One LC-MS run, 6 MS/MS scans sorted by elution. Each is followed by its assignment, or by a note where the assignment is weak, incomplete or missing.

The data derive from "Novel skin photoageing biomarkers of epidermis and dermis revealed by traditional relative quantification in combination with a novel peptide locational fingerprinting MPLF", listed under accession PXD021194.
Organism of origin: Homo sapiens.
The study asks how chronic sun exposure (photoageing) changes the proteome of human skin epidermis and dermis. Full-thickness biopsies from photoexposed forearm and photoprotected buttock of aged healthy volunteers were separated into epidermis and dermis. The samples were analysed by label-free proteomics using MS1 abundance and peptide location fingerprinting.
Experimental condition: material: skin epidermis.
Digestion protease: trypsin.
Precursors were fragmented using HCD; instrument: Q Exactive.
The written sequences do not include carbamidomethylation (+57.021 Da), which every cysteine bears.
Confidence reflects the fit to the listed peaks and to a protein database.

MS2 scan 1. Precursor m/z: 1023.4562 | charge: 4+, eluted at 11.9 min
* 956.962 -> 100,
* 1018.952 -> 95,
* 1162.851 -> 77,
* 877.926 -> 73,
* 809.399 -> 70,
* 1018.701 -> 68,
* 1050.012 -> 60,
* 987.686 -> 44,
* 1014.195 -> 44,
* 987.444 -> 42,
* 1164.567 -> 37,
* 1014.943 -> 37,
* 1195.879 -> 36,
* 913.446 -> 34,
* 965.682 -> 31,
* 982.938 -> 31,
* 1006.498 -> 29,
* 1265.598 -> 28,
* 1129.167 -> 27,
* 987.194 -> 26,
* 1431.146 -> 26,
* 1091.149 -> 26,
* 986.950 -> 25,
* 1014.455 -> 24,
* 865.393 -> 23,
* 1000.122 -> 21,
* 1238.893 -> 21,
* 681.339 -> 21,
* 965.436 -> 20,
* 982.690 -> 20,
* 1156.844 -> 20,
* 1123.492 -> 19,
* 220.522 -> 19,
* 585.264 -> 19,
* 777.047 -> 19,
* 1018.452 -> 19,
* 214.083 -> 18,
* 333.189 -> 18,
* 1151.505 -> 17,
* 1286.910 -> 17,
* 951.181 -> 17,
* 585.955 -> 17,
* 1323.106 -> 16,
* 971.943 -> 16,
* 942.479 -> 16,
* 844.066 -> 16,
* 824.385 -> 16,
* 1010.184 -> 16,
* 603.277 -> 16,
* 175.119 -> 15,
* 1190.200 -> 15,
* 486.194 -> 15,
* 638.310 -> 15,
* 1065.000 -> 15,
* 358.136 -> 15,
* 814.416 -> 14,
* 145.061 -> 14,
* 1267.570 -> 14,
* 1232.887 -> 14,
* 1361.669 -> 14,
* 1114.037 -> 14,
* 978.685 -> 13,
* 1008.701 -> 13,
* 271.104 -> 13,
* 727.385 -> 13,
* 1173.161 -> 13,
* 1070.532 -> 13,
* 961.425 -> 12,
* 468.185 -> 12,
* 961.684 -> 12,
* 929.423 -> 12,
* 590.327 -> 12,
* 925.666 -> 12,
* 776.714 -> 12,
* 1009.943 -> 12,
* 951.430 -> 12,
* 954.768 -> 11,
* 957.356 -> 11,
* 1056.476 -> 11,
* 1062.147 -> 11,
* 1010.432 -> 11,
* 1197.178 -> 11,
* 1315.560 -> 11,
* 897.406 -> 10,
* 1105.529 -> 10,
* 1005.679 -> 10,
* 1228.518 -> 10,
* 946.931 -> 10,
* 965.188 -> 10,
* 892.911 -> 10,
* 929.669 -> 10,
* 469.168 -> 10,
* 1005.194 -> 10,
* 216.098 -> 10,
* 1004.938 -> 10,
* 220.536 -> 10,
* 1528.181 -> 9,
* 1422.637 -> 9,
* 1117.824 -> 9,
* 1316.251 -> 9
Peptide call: GSSGSQVTNSEGHSEDSDTQSVSAHGQAGPHQQSHKESAR with an M+2 precursor 0.99
Matched intensity: 62%
Species: Homo sapiens
Explained peaks: 956.962 -> y18 2+, 1018.952 -> precursor-NH3 4+ iso1, 1162.851 -> y33 3+, 877.926 -> y16 2+, 809.399 -> y15 2+, 1018.701 -> precursor-NH3 4+, 1050.012 -> y20 2+, 1164.567 -> y22 2+, 1195.879 -> y34 3+, 913.446 -> y17 2+, 965.682 -> y37 4+ iso2, 1006.498 -> y19 2+, 1265.598 -> y24 2+, 1129.167 -> y32 3+, 1431.146 -> y27 2+, 1091.149 -> y31 3+, 1000.122 -> y28 3+, 681.339 -> y12 2+, 965.436 -> y37 4+ iso1, 585.264 -> b7-H2O, 777.047 -> y22 3+ iso1, 1018.452 -> precursor-H2O 4+, 214.083 -> b3-H2O, 333.189 -> y3, 1323.106 -> y25 2+, 942.479 -> y8, 844.066 -> y24 3+, 603.277 -> b7, 175.119 -> y1, 486.194 -> b6-H2O, 638.310 -> y18 3+, 358.136 -> b5-H2O, 814.416 -> y7, 145.061 -> b2, 1267.570 -> y36 3+, 1361.669 -> y12, 1114.037 -> y21 2+, 1008.701 -> y39 4+, 271.104 -> b4-H2O, 727.385 -> y6, 1070.532 -> y9, 590.327 -> y5, 776.714 -> y22 3+, 1062.147 -> y30 3+, 1315.560 -> b14, 1105.529 -> y21-NH3 2+, 1228.518 -> b13, 965.188 -> y37 4+, 469.168 -> internal HSED, 216.098 -> internal SQ, 1528.181 -> y29 2+, 1422.637 -> y27-NH3 2+

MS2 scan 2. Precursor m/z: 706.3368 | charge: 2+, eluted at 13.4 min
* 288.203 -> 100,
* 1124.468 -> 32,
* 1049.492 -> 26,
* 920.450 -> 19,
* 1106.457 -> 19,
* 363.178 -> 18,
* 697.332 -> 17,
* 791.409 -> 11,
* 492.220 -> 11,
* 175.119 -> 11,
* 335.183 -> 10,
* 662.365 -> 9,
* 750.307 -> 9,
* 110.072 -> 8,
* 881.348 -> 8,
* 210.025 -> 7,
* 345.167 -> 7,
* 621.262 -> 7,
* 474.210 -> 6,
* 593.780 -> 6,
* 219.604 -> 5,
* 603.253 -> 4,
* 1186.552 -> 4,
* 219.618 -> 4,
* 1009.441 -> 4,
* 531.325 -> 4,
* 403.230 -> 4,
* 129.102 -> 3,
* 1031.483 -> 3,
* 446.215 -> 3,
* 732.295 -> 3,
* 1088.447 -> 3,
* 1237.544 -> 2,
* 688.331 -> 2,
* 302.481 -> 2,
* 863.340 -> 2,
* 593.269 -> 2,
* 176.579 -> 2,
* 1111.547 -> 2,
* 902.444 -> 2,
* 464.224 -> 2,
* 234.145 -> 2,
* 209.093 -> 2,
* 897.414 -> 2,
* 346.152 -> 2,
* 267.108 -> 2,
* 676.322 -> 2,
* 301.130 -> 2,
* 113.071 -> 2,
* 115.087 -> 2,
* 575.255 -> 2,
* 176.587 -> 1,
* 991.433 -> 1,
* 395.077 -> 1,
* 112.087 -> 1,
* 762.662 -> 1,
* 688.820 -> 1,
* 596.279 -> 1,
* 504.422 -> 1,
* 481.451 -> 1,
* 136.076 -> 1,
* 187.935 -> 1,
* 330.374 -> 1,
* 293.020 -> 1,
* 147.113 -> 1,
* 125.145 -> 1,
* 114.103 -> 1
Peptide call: KN(-17.03)HEEEMKDLR 0.75
Explained peaks: 288.203 -> y2, 1124.468 -> b9, 1049.492 -> y8, 920.450 -> y7, 1106.457 -> b9-H2O, 363.178 -> b3, 697.332 -> precursor-H2O 2+, 791.409 -> y6, 492.220 -> b4, 175.119 -> y1, 335.183 -> a3, 662.365 -> y5, 750.307 -> b6, 110.072 -> imm. H, 881.348 -> b7, 345.167 -> b3-H2O, 621.262 -> b5, 474.210 -> b4-H2O, 593.780 -> y9 2+, 603.253 -> b5-H2O, 1186.552 -> y9, 1009.441 -> b8, 531.325 -> y4, 403.230 -> y3, 1031.483 -> y8-H2O, 732.295 -> b6-H2O, 1237.544 -> b10, 863.340 -> b7-H2O, 593.269 -> a5, 902.444 -> y7-H2O, 464.224 -> a4, 209.093 -> b2-NH3, 346.152 -> b3-NH3, 267.108 -> internal HE, 991.433 -> b8-H2O, 112.087 -> imm. R-NH3

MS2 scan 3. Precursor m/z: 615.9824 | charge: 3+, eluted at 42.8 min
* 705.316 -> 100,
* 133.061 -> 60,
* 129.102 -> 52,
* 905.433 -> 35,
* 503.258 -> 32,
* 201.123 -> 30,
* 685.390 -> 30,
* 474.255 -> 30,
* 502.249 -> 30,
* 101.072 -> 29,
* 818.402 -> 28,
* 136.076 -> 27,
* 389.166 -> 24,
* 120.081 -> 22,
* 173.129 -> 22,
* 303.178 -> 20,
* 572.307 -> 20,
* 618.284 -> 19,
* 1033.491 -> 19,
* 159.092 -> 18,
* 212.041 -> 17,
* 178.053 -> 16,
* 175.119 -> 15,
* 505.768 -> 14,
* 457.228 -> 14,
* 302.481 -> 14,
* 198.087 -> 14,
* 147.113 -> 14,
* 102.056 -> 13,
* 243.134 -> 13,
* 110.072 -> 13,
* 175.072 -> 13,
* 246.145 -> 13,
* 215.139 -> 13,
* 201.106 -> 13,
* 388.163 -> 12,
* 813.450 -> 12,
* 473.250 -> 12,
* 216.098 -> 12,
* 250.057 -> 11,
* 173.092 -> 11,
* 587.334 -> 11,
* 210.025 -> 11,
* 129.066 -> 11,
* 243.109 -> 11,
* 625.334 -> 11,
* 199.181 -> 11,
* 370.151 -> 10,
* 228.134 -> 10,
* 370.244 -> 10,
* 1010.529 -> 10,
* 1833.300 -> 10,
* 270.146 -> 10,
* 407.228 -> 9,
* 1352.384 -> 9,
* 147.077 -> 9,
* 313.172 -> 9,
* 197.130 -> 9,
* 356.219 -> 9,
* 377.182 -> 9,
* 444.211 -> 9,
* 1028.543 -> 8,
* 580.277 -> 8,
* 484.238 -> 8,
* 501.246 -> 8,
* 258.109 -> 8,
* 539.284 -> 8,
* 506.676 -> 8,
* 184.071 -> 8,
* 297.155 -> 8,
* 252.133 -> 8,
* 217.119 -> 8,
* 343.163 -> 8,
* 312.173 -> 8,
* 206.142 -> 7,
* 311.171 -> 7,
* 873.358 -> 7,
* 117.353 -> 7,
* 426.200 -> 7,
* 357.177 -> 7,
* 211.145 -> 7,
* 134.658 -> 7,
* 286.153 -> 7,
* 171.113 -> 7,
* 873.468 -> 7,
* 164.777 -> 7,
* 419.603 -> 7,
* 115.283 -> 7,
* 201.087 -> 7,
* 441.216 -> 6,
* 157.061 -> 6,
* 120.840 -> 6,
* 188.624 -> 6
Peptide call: KQISN(+0.98)LQQSISDAEQR 0.85; else KQ(+0.98)ISNLQQSISDAEQR 0.10
Matched intensity: 35%
Species: Homo sapiens
Explained peaks, taking the likeliest candidate: 705.316 -> y6, 905.433 -> y8, 503.258 -> y4, 685.390 -> b6, 101.072 -> imm. Q, 818.402 -> y7, 120.081 -> b2-H2O 2+, 303.178 -> y2, 572.307 -> b5, 618.284 -> y5, 1033.491 -> y9, 175.119 -> y1, 505.768 -> b9-H2O 2+, 102.056 -> imm. E, 813.450 -> b7, 370.244 -> b3, 1010.529 -> b9-H2O, 407.228 -> b7 2+, 444.211 -> y8-H2O 2+, 1028.543 -> b9, 252.133 -> y4 2+, 357.177 -> internal N(+0.98)LQ, 286.153 -> y2-NH3

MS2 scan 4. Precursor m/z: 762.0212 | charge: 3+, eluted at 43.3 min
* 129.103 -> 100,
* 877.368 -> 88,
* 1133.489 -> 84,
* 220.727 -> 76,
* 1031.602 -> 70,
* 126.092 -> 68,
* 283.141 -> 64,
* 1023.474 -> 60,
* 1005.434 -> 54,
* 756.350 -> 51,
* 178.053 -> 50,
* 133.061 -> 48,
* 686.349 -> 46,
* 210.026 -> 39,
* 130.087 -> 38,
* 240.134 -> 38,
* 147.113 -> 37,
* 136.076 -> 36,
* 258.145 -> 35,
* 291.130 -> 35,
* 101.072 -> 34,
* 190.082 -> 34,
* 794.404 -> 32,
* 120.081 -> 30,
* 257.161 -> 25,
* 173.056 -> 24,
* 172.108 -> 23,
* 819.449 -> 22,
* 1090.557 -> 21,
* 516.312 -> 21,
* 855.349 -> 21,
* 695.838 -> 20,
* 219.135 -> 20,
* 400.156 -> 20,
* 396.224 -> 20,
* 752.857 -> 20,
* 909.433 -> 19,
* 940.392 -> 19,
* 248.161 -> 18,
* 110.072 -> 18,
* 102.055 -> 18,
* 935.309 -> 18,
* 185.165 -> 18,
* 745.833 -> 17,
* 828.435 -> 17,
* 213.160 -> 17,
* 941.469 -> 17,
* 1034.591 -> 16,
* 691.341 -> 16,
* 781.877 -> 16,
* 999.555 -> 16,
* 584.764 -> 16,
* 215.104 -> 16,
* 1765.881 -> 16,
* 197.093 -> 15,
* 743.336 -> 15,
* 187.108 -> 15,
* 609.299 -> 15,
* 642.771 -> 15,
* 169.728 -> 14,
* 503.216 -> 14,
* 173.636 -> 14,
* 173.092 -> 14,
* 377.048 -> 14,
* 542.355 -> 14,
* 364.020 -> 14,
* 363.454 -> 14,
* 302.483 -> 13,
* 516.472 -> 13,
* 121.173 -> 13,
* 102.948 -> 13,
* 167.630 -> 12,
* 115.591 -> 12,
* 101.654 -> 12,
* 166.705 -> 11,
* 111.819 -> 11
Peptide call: (+27.99)-SVEDRFDQQKNDYDQLQK 0.85
Matched intensity: 43%
Species: Homo sapiens
Explained peaks: 129.103 -> y1-H2O, 877.368 -> b7, 1133.489 -> b9, 1023.474 -> y8, 1005.434 -> b8, 756.350 -> precursor-NH3 3+, 130.087 -> y1-NH3, 147.113 -> y1, 136.076 -> imm. Y, 258.145 -> y2-NH3, 101.072 -> imm. Q, 794.404 -> y6, 120.081 -> imm. F, 257.161 -> y2-H2O, 516.312 -> y4, 695.838 -> y11-NH3 2+, 752.857 -> y12-H2O 2+, 909.433 -> y7, 940.392 -> b15-NH3 2+, 102.055 -> imm. E, 745.833 -> b12 2+, 215.104 -> b2, 197.093 -> b2-H2O, 187.108 -> a2, 503.216 -> b8 2+

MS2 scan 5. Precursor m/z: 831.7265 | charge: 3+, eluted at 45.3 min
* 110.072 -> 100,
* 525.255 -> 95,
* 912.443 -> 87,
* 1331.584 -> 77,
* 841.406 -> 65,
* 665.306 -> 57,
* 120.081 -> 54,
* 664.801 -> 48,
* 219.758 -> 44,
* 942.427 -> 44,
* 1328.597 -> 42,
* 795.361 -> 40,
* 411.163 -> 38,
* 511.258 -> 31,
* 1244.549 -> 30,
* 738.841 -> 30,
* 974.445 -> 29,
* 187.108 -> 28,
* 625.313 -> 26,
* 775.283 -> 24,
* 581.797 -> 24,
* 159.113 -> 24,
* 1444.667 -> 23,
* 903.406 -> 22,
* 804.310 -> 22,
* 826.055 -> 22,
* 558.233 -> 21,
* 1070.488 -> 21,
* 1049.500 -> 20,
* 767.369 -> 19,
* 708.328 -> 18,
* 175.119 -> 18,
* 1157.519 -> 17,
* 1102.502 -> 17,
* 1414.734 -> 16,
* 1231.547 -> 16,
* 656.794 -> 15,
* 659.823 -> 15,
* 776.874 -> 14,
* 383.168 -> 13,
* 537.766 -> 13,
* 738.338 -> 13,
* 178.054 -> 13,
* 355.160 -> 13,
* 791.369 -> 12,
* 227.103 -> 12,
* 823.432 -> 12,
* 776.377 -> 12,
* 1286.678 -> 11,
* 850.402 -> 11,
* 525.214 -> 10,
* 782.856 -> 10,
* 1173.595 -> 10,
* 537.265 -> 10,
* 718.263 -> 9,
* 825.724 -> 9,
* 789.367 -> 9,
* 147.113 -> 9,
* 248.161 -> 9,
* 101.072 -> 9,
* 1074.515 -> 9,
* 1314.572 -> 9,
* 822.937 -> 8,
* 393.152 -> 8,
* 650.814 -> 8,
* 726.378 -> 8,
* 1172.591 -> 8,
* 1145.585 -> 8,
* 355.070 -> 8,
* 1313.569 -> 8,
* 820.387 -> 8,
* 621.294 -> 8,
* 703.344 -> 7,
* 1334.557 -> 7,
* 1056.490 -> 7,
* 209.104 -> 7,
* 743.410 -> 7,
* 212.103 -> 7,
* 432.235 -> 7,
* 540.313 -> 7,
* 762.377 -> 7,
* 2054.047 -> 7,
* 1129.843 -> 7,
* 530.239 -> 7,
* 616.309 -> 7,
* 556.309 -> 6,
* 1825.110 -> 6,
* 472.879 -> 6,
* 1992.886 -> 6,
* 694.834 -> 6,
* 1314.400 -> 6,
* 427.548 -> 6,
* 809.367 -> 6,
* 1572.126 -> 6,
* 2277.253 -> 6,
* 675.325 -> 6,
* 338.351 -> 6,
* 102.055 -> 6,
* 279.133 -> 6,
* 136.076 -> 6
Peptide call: (+27.99)-RLLEGEDAHLSSSQFSSGSQSSR 0.55
Explained peaks: 110.072 -> imm. H, 525.255 -> b9 2+, 912.443 -> b8, 1331.584 -> y13, 841.406 -> b7, 120.081 -> imm. F, 942.427 -> y9, 795.361 -> y8, 1244.549 -> y12, 625.313 -> b11 2+, 581.797 -> b10 2+, 1444.667 -> y14, 826.055 -> precursor-NH3 3+, 1070.488 -> y10, 1049.500 -> b9, 767.369 -> b14-H2O 2+, 708.328 -> y7, 175.119 -> y1, 1157.519 -> y11, 659.823 -> b12-H2O 2+, 776.874 -> b14 2+ iso1, 791.369 -> y15 2+, 776.377 -> b14 2+, 782.856 -> y15-NH3 2+, 825.724 -> precursor-H2O 3+, 101.072 -> imm. Q, 1314.572 -> y13-H2O iso1, 726.378 -> b6, 1313.569 -> y13-H2O, 621.294 -> y6, 703.344 -> b13-H2O 2+, 209.104 -> internal AH, 540.313 -> b4, 616.309 -> b11-H2O 2+, 102.055 -> imm. E

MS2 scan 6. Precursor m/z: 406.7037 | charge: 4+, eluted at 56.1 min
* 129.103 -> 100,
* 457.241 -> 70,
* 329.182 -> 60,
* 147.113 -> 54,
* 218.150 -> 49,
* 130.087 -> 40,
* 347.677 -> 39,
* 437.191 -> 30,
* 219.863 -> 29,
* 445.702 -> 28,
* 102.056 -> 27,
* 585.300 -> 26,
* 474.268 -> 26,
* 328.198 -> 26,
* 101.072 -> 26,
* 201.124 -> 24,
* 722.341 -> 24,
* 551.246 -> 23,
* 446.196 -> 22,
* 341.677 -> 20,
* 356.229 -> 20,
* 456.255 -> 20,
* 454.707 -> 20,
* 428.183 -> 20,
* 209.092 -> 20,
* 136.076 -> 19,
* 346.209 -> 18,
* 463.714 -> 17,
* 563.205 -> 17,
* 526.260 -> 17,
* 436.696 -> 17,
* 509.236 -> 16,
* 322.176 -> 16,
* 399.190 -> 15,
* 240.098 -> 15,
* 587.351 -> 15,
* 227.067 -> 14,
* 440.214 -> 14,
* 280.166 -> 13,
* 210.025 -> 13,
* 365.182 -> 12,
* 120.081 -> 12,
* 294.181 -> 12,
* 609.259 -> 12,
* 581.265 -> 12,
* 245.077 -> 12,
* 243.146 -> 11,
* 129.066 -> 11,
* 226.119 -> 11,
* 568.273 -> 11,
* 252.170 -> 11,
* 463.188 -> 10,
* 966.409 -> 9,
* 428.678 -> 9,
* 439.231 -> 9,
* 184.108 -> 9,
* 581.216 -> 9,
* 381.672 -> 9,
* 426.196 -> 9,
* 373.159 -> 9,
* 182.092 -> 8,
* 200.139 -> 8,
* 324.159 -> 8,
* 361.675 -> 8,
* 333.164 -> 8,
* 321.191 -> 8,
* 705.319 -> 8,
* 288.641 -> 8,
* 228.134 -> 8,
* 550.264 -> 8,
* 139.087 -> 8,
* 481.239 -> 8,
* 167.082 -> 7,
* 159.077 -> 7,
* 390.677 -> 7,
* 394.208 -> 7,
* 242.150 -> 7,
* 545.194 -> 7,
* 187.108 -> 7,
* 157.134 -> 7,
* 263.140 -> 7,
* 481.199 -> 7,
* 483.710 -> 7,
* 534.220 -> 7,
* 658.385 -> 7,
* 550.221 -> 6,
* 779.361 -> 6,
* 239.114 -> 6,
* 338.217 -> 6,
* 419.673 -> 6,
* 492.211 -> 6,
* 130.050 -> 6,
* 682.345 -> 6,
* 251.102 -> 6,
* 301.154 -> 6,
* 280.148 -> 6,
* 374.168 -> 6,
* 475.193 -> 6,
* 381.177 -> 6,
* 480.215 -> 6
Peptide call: NKLNDLEDALQQAK with an aluminium ion in place of three protons (+23.958 Da); the site is not settled 0.90
Species: Homo sapiens
Explained peaks: 129.103 -> y1-H2O, 457.241 -> y4-NH3, 329.182 -> y3-NH3, 147.113 -> y1, 218.150 -> y2, 130.087 -> y1-NH3, 102.056 -> imm. E, 585.300 -> b5, 474.268 -> y4, 328.198 -> y3-H2O, 101.072 -> imm. Q, 201.124 -> y2-NH3, 356.229 -> b3, 456.255 -> y4-H2O, 454.707 -> y8-H2O 2+, 346.209 -> y3, 463.714 -> y8 2+, 399.190 -> y7 2+, 587.351 -> y5, 294.181 -> y5 2+, 243.146 -> b2, 226.119 -> b2-NH3, 568.273 -> b5-NH3, 966.409 -> b8, 200.139 -> y2-H2O, 390.677 -> y7-NH3 2+, 483.710 -> b8 2+, 658.385 -> y6, 779.361 -> y7-H2O, 338.217 -> b3-H2O, 475.193 -> b8-NH3 2+